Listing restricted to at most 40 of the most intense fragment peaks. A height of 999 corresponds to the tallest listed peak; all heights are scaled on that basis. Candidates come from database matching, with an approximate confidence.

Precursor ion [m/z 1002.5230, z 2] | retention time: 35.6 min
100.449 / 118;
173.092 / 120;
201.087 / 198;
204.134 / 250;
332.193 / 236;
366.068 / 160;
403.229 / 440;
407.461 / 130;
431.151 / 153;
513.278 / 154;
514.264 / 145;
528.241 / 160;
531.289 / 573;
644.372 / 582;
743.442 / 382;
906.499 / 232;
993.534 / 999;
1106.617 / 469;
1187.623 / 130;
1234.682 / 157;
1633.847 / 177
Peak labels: a2 173.092, b2 201.087, y2 204.134, y3 332.193, y4 403.229, y5-NH3 514.264, int(PSSQQ) 528.241, y5 531.289, y6 644.372, y7 743.442, y8 906.499, y9 993.534, y10 1106.617, y11 1234.682, y15 1633.847
Proposed sequence: EALGPSSQQISYVIQAQGK
Certainty: 0.99
Precursor error: -0.5 ppm
Cleavages seen: 12 of 18
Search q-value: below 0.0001
Protein match: Disintegrin and metalloproteinase domain-containing protein 9 (Adam9, Q61072)
Location: 57-75
Organism: Mus musculus
Residues the ladder does not order: E1-A2, L3-G4, P5-Q8, G18-K19

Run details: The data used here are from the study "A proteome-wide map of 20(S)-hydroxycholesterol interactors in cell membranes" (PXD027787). The sample derives from Mus musculus. Conditions of this sample: strain: NIH3T3; material: cell lysate; extract: biotinylated 20(S)-hydroxycholesterol probe pulldown. Protease used: trypsin. MS2 fragmentation method: HCD.